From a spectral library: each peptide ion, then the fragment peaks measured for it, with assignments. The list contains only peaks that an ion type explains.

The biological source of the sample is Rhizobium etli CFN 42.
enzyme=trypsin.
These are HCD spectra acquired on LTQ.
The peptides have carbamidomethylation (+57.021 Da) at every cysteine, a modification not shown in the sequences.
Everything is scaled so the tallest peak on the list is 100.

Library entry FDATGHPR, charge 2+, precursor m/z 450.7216
110.072 8 H immonium
120.082 89 F immonium
159.078 3 int TG
175.120 19 y1
233.631 5 y4²⁺
235.109 37 a2
255.147 8 y2-NH3
263.104 58 b2
272.173 77 y2
284.155 12 y5²⁺
296.137 3 int TGH
310.668 6 y6-H2O²⁺
319.674 15 y6²⁺
334.142 9 b3
367.174 5 int ATGH
368.182 4 y7-H2O²⁺
377.188 11 y7²⁺
409.233 11 y3
441.716 3 p-H2O²⁺
466.255 51 y4
550.275 3 y5-NH3
567.303 56 y5
620.332 5 y6-H2O
621.315 4 y6-NH3
638.341 100 y6
735.359 7 y7-H2O
736.349 5 y7-NH3
753.368 71 y7
Match confidence: 0.99

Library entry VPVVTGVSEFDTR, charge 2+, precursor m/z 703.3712
120.081 5 F immonium
169.134 33 a2
175.120 30 y1
197.130 56 b2
201.124 5 int VT
276.168 44 y2
296.198 53 b3
367.272 11 a4
395.267 12 b4
397.247 8 int PVVT
496.317 5 b5
538.265 5 y4
553.337 8 b6
653.838 19 y12²⁺
754.340 27 y6
853.409 12 y7
910.431 53 y8
1011.479 100 y9
1110.548 77 y10
1209.616 38 y11
1306.673 6 y12
Match confidence: 0.99

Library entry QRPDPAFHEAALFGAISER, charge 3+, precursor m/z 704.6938
110.072 51 H immonium
120.082 13 F immonium
169.098 28 int PA
175.120 30 y1
267.110 8 int HE
285.169 7 b2
475.238 41 b8²⁺
497.249 85 b4
531.248 9 b9-NH3²⁺
539.759 87 b9²⁺
566.764 9 b10-NH3²⁺
575.277 75 b10²⁺
582.271 9 int PAFHE
602.286 14 b11-NH3²⁺
610.796 100 b11²⁺
632.339 57 y6
650.839 18 y12²⁺
665.340 21 b6
667.338 29 b12²⁺
698.692 9 p-H2O³⁺
769.384 8 b14²⁺
779.408 87 y7
784.412 16 a7
808.419 36 y15²⁺
812.408 79 b7
892.492 64 y8
949.470 8 b8
963.530 60 y9
1034.567 85 y10
1163.611 61 y11
1300.676 10 y12
Match confidence: 0.98

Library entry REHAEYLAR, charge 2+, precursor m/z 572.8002
110.072 3 H immonium
112.088 5 R-NH3 immonium
157.110 10 y1-H2O
158.093 8 y1-NH3
175.120 72 y1
229.131 9 y2-NH3
246.158 2 y2
269.126 6 b2-NH3
286.152 12 b2
312.150 5 b5²⁺
342.215 3 y3-NH3
393.682 17 b6²⁺
423.210 3 b3
430.226 5 y7²⁺
450.225 6 b7²⁺
485.744 8 b8²⁺
522.306 19 y4
563.795 8 p-H2O²⁺
564.286 100 p-NH3²⁺
595.297 2 a5
623.292 18 b5
722.385 7 y6
758.360 2 a6
786.357 13 b6
859.444 21 y7
871.444 4 a7
899.442 15 b7
942.483 17 a8
953.451 5 b8-NH3
970.477 31 b8
988.489 24 y8
Match confidence: 0.99